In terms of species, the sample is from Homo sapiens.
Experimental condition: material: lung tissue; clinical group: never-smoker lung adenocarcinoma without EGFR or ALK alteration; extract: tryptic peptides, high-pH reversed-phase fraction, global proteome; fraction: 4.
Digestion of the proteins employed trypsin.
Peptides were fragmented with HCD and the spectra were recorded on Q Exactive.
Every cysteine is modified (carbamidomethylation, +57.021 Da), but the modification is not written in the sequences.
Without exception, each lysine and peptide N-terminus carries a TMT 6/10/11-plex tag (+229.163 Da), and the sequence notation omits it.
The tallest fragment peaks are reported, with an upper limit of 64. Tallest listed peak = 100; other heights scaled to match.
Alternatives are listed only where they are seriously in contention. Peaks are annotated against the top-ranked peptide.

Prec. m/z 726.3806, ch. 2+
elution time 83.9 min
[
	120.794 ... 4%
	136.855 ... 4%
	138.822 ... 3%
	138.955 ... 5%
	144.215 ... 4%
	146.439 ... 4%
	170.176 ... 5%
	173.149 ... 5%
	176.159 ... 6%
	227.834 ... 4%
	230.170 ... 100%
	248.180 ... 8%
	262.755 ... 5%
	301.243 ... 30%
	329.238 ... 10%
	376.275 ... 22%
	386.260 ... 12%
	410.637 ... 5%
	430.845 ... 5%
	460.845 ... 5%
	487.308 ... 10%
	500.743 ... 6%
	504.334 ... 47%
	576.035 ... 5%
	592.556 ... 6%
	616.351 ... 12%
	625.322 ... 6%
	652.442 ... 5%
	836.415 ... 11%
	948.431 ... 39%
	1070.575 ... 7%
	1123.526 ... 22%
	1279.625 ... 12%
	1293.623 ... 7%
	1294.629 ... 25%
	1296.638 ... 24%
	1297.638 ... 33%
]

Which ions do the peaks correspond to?
376.275: y_1 +K
504.334: y_2 +Q
836.415: y_5 +CGN[Deamidated]
1123.526: y_8 +GTE
329.238: b_1 +V
386.260: b_2 +G
487.308: b_3 +T
616.351: b_4 +E
948.431: b_7 +CGN[Deamidated]
301.243: a_1
230.170: cleaved tag

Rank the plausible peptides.
- VGTECGN[Deamidated]QK | 99%

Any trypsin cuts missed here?
None were missed.

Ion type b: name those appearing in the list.
b1, b2, b3, b4 and b7.

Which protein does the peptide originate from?
Filamin-A (FLNA, P21333), residues 570 to 578.